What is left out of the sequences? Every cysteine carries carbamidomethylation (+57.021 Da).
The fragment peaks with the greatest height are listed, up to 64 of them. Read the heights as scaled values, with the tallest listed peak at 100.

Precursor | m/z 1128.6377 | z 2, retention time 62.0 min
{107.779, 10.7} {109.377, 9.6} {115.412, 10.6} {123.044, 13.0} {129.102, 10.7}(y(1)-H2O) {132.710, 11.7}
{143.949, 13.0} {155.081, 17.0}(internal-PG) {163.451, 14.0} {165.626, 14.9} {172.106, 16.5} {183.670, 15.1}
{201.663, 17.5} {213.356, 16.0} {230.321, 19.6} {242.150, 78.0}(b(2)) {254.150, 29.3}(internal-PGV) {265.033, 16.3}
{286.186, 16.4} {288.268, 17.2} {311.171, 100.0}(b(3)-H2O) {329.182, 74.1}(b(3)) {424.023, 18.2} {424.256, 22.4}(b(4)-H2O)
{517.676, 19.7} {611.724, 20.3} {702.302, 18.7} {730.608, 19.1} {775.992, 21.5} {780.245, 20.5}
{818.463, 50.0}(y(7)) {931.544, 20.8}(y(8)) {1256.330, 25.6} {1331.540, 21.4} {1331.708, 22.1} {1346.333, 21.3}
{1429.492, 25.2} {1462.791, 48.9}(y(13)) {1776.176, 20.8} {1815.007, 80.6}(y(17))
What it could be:
  IQSIPGVVSTETLISLE(+14.02)QSIK: 0.35
Neutral mass: 2255.261 Da

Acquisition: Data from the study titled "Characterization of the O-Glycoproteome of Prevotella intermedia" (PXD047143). The sample analysed here came from Prevotella intermedia ATCC 25611 = DSM 20706. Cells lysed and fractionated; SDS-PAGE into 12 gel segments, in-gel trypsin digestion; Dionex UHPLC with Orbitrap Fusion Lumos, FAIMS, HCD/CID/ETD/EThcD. Sample conditions: strain: ATCC 25611. Peptides were generated by digestion with trypsin. The instrument in this experiment was Orbitrap Fusion Lumos.